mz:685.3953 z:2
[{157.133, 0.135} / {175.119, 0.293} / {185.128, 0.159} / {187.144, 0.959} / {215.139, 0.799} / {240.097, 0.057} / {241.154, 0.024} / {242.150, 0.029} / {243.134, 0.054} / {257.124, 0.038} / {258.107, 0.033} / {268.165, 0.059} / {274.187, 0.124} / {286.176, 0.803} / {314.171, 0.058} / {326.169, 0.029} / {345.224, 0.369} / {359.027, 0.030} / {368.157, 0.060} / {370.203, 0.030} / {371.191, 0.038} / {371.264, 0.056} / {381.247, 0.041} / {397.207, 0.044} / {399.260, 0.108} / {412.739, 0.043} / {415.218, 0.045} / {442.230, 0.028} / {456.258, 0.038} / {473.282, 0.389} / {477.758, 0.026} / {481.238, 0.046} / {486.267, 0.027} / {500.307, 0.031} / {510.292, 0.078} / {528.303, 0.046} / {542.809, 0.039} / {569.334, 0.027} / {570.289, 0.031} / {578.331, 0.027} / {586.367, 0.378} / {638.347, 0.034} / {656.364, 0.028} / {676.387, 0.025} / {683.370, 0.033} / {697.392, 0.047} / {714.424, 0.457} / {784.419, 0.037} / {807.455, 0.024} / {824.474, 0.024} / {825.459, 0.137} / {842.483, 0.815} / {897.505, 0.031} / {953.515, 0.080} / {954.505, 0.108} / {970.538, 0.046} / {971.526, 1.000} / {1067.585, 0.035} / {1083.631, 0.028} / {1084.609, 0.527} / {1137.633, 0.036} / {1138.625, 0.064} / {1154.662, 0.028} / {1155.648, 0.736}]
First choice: TLALQ(deam)QQLQAVR (prob. 0.99)
Molecular formula: C59H104N18O19
Precursor error: +2.6 ppm
Backbone bonds with an ion: 10 of 11
Source protein: SWI/SNF-related matrix-associated actin-dependent regulator of chromatin subfamily E member 1-related (HMG20B, Q9P0W2)
Location: 245-256
Organism: Homo sapiens
Labelled peaks:
175.119: y(1)
274.187: y(2)
345.224: y(3)
473.282: y(4)
586.367: y(5)
714.424: y(6)
842.483: y(7)
971.526: y(8)
486.267: y(8) 2+
1084.609: y(9)
542.809: y(9) 2+
1155.648: y(10)
578.331: y(10) 2+
215.139: b(2)
286.176: b(3)
399.260: b(4)
528.303: b(5)
656.364: b(6)
784.419: b(7)
897.505: b(8)
456.258: y(4)-NH3
569.334: y(5)-NH3
697.392: y(6)-NH3
825.459: y(7)-NH3
954.505: y(8)-NH3
477.758: y(8)-NH3 2+
1067.585: y(9)-NH3
1138.625: y(10)-NH3
268.165: b(3)-H2O
381.247: b(4)-H2O
510.292: b(5)-H2O
638.347: b(6)-H2O
187.144: a(2)
371.264: a(4)
500.307: a(5)
676.387: precursor-H2O 2+
157.133: int LA-CO
185.128: int LA
242.150: int QL
243.134: int LQ(deam)
257.124: int QQ
258.107: int Q(deam)Q
314.171: int ALQ(deam)
371.191: int LQ(deam)Q
442.230: int ALQ(deam)Q

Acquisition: Taxon: Homo sapiens. The digestion used trypsin. Fragmentation type: HCD.